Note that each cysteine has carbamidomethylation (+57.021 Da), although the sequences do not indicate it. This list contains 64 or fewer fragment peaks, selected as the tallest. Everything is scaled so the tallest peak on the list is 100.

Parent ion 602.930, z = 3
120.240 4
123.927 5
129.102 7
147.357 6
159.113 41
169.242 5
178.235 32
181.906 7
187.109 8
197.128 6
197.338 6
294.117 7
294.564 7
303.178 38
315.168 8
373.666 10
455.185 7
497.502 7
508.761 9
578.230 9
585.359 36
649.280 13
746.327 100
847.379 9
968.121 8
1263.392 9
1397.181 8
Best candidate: SVQLEECNTPACDQR
ID confidence: near certain
Calculated mass: 1805.7672 Da
Share of listed intensity explained: 57%
Cleavages seen: 7 of 14
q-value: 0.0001
Stretches of unproven order: S1-V2, L4-N8, C12-D13, Q14-R15
Fragment ions: 746.327 y6 | 159.113 a2 | 303.178 y2 | 649.280 y5 | 373.666 y6 2+ | 578.230 y4 | 847.379 y7 | 315.168 b3 | 187.109 b2

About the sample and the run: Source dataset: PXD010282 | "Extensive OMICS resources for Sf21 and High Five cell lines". The study covers Spodoptera frugiperda and Trichoplusia ni. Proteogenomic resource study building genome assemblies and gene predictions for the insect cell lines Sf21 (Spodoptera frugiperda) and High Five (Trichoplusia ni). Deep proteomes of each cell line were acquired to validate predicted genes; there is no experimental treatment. Experimental condition: strain: High Five; material: cells; extract: tryptic peptides, high pH reversed-phase prefractionated; method: MaxQuant Andromeda peak list, HCD FTMS. Peptides were produced with trypsin as the protease. Processing: isotope clusters collapsed and converted to charge 1; other peaks left as measured.